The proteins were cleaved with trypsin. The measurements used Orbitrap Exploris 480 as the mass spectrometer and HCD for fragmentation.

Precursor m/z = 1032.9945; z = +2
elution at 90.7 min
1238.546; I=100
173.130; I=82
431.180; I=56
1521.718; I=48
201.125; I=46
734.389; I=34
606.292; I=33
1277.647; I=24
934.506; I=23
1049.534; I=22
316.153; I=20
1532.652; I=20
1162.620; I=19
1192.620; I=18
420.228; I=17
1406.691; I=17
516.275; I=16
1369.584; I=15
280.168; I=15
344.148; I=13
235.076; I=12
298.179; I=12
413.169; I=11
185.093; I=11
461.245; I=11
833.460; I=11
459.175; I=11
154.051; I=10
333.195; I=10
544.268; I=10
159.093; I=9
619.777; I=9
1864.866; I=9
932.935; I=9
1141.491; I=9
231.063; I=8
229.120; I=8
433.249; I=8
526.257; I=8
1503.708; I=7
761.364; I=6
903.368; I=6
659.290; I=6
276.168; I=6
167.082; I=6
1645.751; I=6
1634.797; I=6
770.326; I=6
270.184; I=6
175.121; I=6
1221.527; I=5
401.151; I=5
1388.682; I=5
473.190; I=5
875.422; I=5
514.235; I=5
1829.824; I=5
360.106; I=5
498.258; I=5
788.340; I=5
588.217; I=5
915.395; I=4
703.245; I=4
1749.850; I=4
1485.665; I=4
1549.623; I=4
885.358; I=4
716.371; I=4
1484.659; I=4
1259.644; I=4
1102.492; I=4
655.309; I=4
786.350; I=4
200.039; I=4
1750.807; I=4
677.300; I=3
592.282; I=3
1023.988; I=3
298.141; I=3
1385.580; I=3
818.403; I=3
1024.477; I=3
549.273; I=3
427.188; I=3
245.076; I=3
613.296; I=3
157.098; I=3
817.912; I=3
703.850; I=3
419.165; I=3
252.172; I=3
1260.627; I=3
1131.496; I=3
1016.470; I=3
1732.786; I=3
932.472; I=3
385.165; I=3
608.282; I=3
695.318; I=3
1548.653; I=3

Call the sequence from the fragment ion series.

The precursor has m/z 1032.9945 and charge 2+, which gives a neutral mass of 2063.974 Da.

Beginning at water plus a proton (19.018), read the y ions from the C-terminus:
y2 333.195: +314.177 = a gap, perhaps K + W
y3 420.228: +87.033 = S
y4 549.273: +129.045 = E
y5 606.292: +57.019 = G
y6 734.389: +128.097 = K
y7 833.460: +99.071 = V
y8 934.506: +101.046 = T
y9 1049.534: +115.028 = D
y10 1162.620: +113.086 = L/I
y11 1277.647: +115.027 = D
y12 1406.691: +129.044 = E
y13 1521.718: +115.027 = D
y14 1634.797: +113.079 = L/I
y16 1864.866: +230.069 = possibly D + D
Last y -> MH+ (whole peptide): 200.12 = a gap, perhaps L/I + S, or T + V

The b ions, taken from the N-terminus, build up from a proton (1.007):
b2 201.125: +200.118 = a gap, perhaps L/I + S, or T + V
b3 316.153: +115.028 = D
b4 431.180: +115.027 = D
b5 544.268: +113.088 = L/I
b6 659.290: +115.022 = D
b7 788.340: +129.050 = E
b8 903.368: +115.028 = D
b(n) 1645.751: +742.383 = residues left unassigned
b(n) 1732.786: +87.035 = S
Whole peptide (MH+, less water) minus the last b ion: 314.19 = a gap, perhaps K + W

From these steps alone: <gap 200.118>DDLDEDLDTVKGES<gap 314.177>. I and L are not distinguished.

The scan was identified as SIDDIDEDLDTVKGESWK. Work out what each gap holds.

The gap of 200.118 is SI, calculated 200.116.
The gap of 314.177 is WK, calculated 314.174.
Calculated mass 2063.954 Da; observed 2063.974 Da.

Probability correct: 99%
Fragment annotation: 173.130 (a2), 431.180 (b4), 1521.718 (y13), 201.125 (b2), 734.389 (y6), 606.292 (y5), 1277.647 (y11), 934.506 (y8), 1049.534 (y9), 316.153 (b3), 1162.620 (y10), 420.228 (y3), 1406.691 (y12), 344.148 (internal IDD), 413.169 (b4-H2O), 833.460 (y7), 459.175 (internal DDID), 333.195 (y2), 544.268 (b5), 159.093 (imm W), 1864.866 (y16), 932.935 (y16(2+)), 231.063 (internal DD), 229.120 (internal ID), 526.257 (b5-H2O), 1503.708 (y13-H2O), 761.364 (y13(2+)), 903.368 (b8), 659.290 (b6), 1645.751 (b15), 1634.797 (y14), 770.326 (b7-H2O), 1388.682 (y12-H2O), 473.190 (internal DIDE), 875.422 (y15(2+)), 360.106 (internal DED), 788.340 (b7), 885.358 (b8-H2O), 1259.644 (y11-H2O), 1023.988 (precursor-H2O(2+)), 298.141 (b3-H2O), 1024.477 (precursor-NH3(2+)), 549.273 (y4), 817.912 (y14(2+)), 703.850 (y12(2+)), 1260.627 (y11-NH3), 1732.786 (b16)
Looks chimeric with: SM[+15.9949]PSIYMPPEEMYSETR [z=2] - 175.121 (y1), 235.076 (b2), 276.168 (y2), 419.165 (b4), 655.309 (y5), 786.350 (y6), 915.395 (y7), 1141.491 (y9), 1238.546 (y10), 1369.584 (y11), 1532.652 (y12), 1829.824 (y15)